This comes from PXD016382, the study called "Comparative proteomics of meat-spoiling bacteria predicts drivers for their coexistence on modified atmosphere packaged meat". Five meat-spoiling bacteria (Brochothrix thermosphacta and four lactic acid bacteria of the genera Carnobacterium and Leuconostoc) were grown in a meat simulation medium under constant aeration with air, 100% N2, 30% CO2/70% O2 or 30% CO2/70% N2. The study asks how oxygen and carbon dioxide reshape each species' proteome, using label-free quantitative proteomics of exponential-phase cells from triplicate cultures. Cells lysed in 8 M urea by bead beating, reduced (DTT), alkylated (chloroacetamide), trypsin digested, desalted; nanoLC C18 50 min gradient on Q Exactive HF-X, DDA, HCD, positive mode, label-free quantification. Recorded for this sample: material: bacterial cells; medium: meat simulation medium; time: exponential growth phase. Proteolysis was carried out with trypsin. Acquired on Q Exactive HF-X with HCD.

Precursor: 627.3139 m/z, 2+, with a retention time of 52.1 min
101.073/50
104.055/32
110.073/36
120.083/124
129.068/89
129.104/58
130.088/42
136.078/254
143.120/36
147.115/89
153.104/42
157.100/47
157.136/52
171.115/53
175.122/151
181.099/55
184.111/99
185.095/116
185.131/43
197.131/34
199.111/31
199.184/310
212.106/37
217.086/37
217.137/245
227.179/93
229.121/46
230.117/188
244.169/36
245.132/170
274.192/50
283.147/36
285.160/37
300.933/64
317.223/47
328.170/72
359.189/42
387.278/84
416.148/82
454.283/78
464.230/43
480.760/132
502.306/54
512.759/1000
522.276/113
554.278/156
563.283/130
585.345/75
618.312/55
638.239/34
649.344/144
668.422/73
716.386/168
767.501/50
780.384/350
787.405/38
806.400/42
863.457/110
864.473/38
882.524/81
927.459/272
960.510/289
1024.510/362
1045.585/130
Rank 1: GATPFMM(ox)DLVR
Certainty: 0.98
Chemical formula: C54H88N14O16S2
Calculated mass: 1252.5944 Da
Error: +15.0 ppm
Intensity explained: 66%
Cleavages seen: 9 of 10
From protein: Hypoxanthine phosphoribosyltransferase (hpt, A0A1D2L0M0)
Protein positions: 43-53
Precursor neutral mass: 1252.613 Da
What each peak is:
101.073/50 (a2)
104.055/32 (immonium M)
110.073/36 (unknown)
120.083/124 (immonium F)
129.068/89 (b2)
129.104/58 (unknown)
130.088/42 (unknown)
136.078/254 (unknown)
143.120/36 (unknown)
147.115/89 (unknown)
153.104/42 (unknown)
157.100/47 (unknown)
157.136/52 (unknown)
171.115/53 (internal-TP-CO)
175.122/151 (y1)
181.099/55 (internal-TP-H2O)
184.111/99 (unknown)
185.095/116 (unknown)
185.131/43 (unknown)
197.131/34 (unknown)
199.111/31 (internal-TP)
199.184/310 (unknown)
212.106/37 (b3-H2O)
217.086/37 (unknown)
217.137/245 (internal-PF-CO)
227.179/93 (unknown)
229.121/46 (internal-DL)
230.117/188 (b3)
244.169/36 (unknown)
245.132/170 (internal-PF)
274.192/50 (y2)
283.147/36 (unknown)
285.160/37 (unknown)
300.933/64 (unknown)
317.223/47 (unknown)
328.170/72 (unknown)
359.189/42 (unknown)
387.278/84 (y3)
416.148/82 (unknown)
454.283/78 (unknown)
464.230/43 (y7++)
480.760/132 (y8-CH4SO++)
502.306/54 (y4)
512.759/1000 (y8++)
522.276/113 (unknown)
554.278/156 (y9-H2O++)
563.283/130 (y9++)
585.345/75 (y5-CH4SO)
618.312/55 (p-H2O++)
638.239/34 (internal-PFMM(ox)D)
649.344/144 (y5)
668.422/73 (unknown)
716.386/168 (y6-CH4SO)
767.501/50 (unknown)
780.384/350 (y6)
787.405/38 (unknown)
806.400/42 (unknown)
863.457/110 (y7-CH4SO)
864.473/38 (unknown)
882.524/81 (unknown)
927.459/272 (y7)
960.510/289 (y8-CH4SO)
1024.510/362 (y8)
1045.585/130 (unknown)